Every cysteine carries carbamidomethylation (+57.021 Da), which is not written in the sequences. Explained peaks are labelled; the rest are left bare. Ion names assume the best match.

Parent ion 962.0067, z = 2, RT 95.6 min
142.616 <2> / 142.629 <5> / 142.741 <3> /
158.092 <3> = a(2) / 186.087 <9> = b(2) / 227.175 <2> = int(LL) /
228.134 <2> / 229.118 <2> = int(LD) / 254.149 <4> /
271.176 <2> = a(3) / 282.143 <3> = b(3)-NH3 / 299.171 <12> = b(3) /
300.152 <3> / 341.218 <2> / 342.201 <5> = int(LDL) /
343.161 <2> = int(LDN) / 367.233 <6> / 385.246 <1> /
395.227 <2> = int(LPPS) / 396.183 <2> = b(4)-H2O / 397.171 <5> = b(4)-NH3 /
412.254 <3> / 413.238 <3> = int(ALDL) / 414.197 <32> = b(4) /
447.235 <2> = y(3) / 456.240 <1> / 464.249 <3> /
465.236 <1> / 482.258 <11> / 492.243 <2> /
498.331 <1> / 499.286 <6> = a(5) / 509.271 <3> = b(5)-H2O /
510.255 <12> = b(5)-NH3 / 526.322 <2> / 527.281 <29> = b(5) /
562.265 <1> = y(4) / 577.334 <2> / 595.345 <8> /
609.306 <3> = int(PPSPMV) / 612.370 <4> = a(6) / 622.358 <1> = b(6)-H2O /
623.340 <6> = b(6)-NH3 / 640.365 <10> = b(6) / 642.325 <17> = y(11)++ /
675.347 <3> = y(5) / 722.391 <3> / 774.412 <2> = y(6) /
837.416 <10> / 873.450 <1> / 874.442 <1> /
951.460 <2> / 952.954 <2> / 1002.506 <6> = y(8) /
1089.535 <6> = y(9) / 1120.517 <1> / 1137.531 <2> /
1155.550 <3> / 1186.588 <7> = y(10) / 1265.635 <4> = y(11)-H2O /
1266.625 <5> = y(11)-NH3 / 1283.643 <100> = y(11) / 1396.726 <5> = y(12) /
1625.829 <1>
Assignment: NALDLLPPSPMVLDNWK
Estimated confidence: very high, 99%
Not ruled out: none in contention
Mods: none
Formula: C88H139N21O25S
Calculated mass: 1921.9972 Da
Error: +0.9 ppm
Bonds covered: 12 of 16
Observed mass: 1921.999 Da
Order not fixed by the main ion series: N1-A2, P10-M11, N15-K17

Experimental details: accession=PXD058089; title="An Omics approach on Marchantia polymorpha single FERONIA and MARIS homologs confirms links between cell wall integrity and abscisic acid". Source species: Marchantia polymorpha. Enzymatic digestion was performed using trypsin. Peptides were fragmented with HCD and the spectra were recorded on Q Exactive Plus.